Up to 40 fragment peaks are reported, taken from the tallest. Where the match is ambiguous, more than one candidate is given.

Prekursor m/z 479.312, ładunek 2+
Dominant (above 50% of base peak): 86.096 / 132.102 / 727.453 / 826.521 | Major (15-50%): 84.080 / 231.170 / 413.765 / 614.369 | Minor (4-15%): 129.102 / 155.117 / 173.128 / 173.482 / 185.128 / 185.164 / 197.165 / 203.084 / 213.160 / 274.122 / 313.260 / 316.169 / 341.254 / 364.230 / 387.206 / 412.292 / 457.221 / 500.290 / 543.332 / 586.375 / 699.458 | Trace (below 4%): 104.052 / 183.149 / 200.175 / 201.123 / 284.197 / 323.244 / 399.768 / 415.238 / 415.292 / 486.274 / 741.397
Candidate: KVLAMALVL, probability 99%
Modified residues: none
Elemental formula: C45H84N10O10S
Bonds covered: 6 of 8
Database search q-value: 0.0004
Source protein: Multiple epidermal growth factor-like domains protein 8 (MEGF8, Q7Z7M0)
Position in protein: 5-13
Taxon: Homo sapiens
Order taken from the database: K1-L3
Marked peaks: 727.45 = b7; 86.10 = L/I immonium; 826.52 = b8; 132.10 = y1; 614.37 = b6; 84.08 = K-NH3 immonium; 413.77 = b8 2+; 231.17 = y2; 364.23 = b7 2+; 543.33 = b5; 699.46 = a7; 387.21 = internal LAMA; 316.17 = internal LAM; 412.29 = b4; 185.13 = internal LA; 586.38 = a6; 213.16 = y2-H2O; 274.12 = internal AMA; 203.08 = internal AM; 313.26 = a3; 341.25 = b3; 104.05 = M immonium; 415.24 = internal VLAM; 200.18 = a2; 284.20 = internal VLA; 415.29 = y4; 323.24 = b3-H2O

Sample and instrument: organism=Homo sapiens. Proteolytic digestion was not part of the sample preparation. Mass spectrometer Orbitrap Fusion, fragmentation HCD.